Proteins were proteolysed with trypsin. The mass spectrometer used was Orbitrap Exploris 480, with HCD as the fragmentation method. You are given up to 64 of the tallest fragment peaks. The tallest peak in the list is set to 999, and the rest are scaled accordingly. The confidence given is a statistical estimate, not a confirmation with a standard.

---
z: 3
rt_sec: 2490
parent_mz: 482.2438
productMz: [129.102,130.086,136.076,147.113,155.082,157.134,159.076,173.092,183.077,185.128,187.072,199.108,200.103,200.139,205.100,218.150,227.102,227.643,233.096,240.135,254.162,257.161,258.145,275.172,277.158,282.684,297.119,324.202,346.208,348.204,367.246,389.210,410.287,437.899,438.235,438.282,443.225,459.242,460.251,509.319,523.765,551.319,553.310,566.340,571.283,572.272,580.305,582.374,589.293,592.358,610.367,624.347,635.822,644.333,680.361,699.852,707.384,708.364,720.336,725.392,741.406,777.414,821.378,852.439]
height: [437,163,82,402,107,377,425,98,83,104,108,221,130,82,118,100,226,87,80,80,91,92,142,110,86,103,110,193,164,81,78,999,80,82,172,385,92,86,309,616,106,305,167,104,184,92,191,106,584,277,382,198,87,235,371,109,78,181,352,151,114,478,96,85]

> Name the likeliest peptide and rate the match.
DPRIAATMENAQK (prob. 99%)

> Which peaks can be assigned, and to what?
| m/z | ion |
|---|---|
| 147.113 | y1 |
| 275.172 | y2 |
| 346.208 | y3 |
| 460.251 | y4 |
| 589.293 | y5 |
| 720.336 | y6 |
| 821.378 | y7 |
| 553.310 | b5 |
| 277.158 | b5²⁺ |
| 624.347 | b6 |
| 725.392 | b7 |
| 129.102 | y1-H2O |
| 130.086 | y1-NH3 |
| 257.161 | y2-H2O |
| 258.145 | y2-NH3 |
| 443.225 | y4-NH3 |
| 571.283 | y5-H2O |
| 572.272 | y5-NH3 |
| 707.384 | b7-H2O |
| 708.364 | b7-NH3 |
| 367.246 | int. PRI |
| 438.282 | int. PRIA |
| 509.319 | int. PRIAA |
| 610.367 | int. PRIAAT |